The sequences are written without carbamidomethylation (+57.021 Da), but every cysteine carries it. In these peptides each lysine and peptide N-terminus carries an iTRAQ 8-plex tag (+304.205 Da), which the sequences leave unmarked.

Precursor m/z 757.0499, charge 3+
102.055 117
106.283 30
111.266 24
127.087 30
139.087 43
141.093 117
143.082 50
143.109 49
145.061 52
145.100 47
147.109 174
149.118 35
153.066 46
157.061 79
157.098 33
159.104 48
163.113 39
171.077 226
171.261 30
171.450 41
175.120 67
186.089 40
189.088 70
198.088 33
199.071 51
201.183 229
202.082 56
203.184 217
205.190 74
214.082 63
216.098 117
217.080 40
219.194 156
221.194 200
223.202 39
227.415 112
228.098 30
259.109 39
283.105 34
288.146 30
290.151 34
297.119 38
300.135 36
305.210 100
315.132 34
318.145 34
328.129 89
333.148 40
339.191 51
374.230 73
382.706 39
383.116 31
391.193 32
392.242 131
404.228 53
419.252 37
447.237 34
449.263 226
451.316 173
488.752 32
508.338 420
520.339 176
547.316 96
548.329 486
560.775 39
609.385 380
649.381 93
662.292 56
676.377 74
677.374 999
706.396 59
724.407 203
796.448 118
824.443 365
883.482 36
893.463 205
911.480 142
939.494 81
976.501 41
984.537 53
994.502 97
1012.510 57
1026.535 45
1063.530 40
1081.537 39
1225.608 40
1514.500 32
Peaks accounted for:
102.055	immonium E
145.061	internal SG
157.098	internal GV
171.077	internal ST-H2O
189.088	internal ST
198.088	internal NT-H2O
199.071	internal TD-H2O
202.082	internal SN
216.098	internal NT
217.080	internal TD
305.210	intact tag
392.242	b1
404.228	y5-H2O++
449.263	b2
451.316	y1
508.338	y2
520.339	a3
548.329	b3
609.385	y3
649.381	a4
677.374	b4
706.396	y4-H2O
724.407	y4
796.448	a5
824.443	b5
883.482	a6
893.463	b6-H2O
911.480	b6
939.494	y6
994.502	b7-H2O
1012.510	b7
1026.535	y7
1081.537	b8-H2O
1225.608	b10-H2O
Hits:
- SGVEFSTSGSSNTDTGK [confident, 99%]
Chemical formula: C80[13C]14H153N25[15N]2O37
Backbone bonds with an ion: 13 of 16
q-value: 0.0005
Cleavage: one end was not made by the enzyme

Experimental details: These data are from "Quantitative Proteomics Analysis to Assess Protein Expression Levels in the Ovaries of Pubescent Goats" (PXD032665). The origin of the sample is Capra hircus. The peptides result from digestion with trypsin. The mass spectrometer was Q Exactive HF.